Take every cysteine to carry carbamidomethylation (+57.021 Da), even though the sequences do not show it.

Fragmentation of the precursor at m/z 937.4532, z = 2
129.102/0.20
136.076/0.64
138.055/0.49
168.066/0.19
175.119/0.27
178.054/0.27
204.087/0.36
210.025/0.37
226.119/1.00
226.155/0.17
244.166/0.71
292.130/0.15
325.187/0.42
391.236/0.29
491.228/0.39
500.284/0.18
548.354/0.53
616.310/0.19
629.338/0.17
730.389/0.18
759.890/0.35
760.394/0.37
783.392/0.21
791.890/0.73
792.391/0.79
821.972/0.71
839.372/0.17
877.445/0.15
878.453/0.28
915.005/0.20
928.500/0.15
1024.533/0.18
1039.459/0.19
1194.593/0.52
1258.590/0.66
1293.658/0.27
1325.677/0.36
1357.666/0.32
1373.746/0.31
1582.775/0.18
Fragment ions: 244.17 is y2+ +PK, 391.24 is y3+ +F, 629.34 is y5+ +HT, 730.39 is y6+ +T, 1024.53 is y8+ +FF, 1258.59 is y10+ +SM(+15.99), 1357.67 is y11+ +V, 1582.78 is y13+ +PQ, 791.89 is y13++, 292.13 is b3+ +SGF, 616.31 is b6+ +PQV, 129.10 is y1-H2O+, 226.16 is y2-H2O+, 1194.59 is y10-CH4SO+, 1293.66 is y11-CH4SO+, 759.89 is y13-CH4SO++, 325.19 is internal PQV, 760.39 is y13-CH4SO++ M+1, 792.39 is y13++ M+1
What it could be:
  SGFPQVSM(+15.99)FFTHTFPK	very high, 99%
Modifications: oxidation on M8
Error: +2.6 ppm
Intensity explained: 48%
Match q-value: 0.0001
From protein: Histidine-rich glycoprotein (HRG, P04196)
Taxon: Homo sapiens

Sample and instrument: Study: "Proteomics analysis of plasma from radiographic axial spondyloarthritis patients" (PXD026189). Source organism: Homo sapiens. Digested with trypsin. What were the spectra measured on? Q Exactive HF.